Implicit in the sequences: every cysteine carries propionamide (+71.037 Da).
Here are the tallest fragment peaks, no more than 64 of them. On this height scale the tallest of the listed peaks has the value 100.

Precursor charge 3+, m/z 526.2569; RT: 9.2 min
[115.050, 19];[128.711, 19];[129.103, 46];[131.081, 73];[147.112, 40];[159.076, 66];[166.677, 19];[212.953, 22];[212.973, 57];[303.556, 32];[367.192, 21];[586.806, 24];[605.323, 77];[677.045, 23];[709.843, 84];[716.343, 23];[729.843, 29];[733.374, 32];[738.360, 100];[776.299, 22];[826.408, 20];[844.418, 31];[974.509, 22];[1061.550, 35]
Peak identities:
147.112	y1+ +K
605.323	y6+
733.374	y7+ +Q
367.192	y7++
974.509	y9+ +LQ
1061.550	y10+ +S
709.843	y14++
738.360	y15++ +G
159.076	b2+ +TG
129.103	y1-H2O+
716.343	y7-NH3+
844.418	y8-NH3+
586.806	y11-NH3++
729.843	y15-NH3++
131.081	a2+
115.050	internal GG
ID: TGGGDQSLQQGEGSKK, highly likely, 90%
Modifications: none
Chemical formula: C62H105N21O27
Calculated mass: 1575.7489 Da
Explained intensity: 77%
Protein: Signal recognition particle 19 kDa protein (SRP19, Q3ZBG7)
Protein's organism: Bos taurus

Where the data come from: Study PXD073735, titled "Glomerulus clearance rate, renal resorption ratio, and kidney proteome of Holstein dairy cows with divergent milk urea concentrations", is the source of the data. The sample material stems from Bos taurus. Sample details: strain: German Holstein; material: kidney cortex and medulla; medium: total mixed ration, 15% crude protein. Peptides were produced with trypsin as the protease. Recorded on Q Exactive HF.